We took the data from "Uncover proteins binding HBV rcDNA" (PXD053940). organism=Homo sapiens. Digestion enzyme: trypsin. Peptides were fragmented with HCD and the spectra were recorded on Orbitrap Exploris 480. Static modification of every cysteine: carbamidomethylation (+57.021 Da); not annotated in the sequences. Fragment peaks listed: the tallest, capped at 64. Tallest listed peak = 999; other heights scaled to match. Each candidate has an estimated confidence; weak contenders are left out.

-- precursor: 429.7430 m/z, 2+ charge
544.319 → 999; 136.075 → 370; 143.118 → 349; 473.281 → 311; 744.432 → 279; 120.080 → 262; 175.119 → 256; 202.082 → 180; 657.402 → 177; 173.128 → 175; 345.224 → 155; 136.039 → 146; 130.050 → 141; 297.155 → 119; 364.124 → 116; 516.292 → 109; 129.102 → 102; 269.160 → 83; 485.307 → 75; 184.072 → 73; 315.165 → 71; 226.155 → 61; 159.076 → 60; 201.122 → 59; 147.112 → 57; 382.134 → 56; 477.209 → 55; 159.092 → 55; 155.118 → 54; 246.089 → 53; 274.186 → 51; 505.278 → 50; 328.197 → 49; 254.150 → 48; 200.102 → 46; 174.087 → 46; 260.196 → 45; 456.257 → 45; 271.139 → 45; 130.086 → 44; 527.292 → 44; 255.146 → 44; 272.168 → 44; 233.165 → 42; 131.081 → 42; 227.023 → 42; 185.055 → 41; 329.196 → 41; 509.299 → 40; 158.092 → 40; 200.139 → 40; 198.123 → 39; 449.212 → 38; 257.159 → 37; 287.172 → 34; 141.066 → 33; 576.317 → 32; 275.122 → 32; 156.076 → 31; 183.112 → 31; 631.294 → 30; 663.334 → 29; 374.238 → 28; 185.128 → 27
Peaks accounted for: 158.092: y1-17; 173.128: int SI-28; 174.087: a2; 175.119: y1; 183.112: int SI-18; 184.072: b2-18; 185.128: int IA; 200.102: int AQ; 201.122: int SI; 202.082: b2; 257.159: y2-17; 271.139: int AQA; 274.186: y2; 287.172: a3; 297.155: b3-18; 315.165: b3; 328.197: y3-17; 345.224: y3; 456.257: y4-17; 473.281: y4; 527.292: y5-17; 544.319: y5; 657.402: y6; 744.432: y7
Best hit: (carb)-ASIAQAVR (fairly high)
Modified residues: carbamylation on the N-terminus
Molecular formula: C35H63N13O12
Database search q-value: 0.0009
Taxon: Homo sapiens
Order taken from the database: none